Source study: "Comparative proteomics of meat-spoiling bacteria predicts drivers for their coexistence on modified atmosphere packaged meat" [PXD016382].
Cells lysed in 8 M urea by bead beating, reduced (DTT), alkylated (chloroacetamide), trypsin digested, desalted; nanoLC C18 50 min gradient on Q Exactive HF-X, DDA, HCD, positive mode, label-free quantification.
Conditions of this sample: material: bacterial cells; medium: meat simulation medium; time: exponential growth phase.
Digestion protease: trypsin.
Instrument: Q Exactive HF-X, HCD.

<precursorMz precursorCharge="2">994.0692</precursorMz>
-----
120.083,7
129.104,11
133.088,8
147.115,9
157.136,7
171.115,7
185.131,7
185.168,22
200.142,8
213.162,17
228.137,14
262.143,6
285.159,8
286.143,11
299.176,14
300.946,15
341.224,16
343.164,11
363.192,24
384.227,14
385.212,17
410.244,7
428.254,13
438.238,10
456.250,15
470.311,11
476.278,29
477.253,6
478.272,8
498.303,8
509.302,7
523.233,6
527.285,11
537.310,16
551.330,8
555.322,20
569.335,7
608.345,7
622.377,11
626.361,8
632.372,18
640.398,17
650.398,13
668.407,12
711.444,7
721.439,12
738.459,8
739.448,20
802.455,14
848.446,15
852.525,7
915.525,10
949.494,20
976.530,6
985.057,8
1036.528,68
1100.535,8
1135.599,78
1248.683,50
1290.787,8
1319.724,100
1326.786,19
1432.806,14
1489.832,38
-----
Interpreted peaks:
y1 +K 147.115
y2 +D 262.143
y3 +T 363.192
y4 +I 476.278
y6 +GV 632.372
y8 +SE 848.446
y9 +T 949.494
y10 +S 1036.528
y11 +V 1135.599
y12 +I 1248.683
y13 +A 1319.724
y14 +I 1432.806
y15 +G 1489.832
b2 +VL 213.162
b4 +N(+0.98)G 385.212
b5 +L 498.303
b6 +G 555.322
b7 +I 668.407
b8 +A 739.448
b9 +I 852.525
y1-H2O 129.104
b6-H2O 537.310
b7-H2O 650.398
b8-H2O 721.439
a2 185.168
a8 711.444
precursor-H2O++ 985.057
int(IA-CO) 157.136
int(GL) 171.115
int(IA) 185.131
int(GLG) 228.137
int(LN(+0.98)G) 286.143
int(GLGI) 341.224
int(N(+0.98)GLG) 343.164
Proposed sequence: VLN(+0.98)GLGIAIVSTSEGVITDK
Estimated confidence: 95%
Lower-ranked matches: nothing close
Modified residues: deamidation on N3
Molecular formula: C87H151N21O31
Calculated mass: 1986.0885 Da
Bonds covered: 15 of 19
Residues whose order the peaks leave open: V1-L2, N3-G4, S13-E14, G15-V16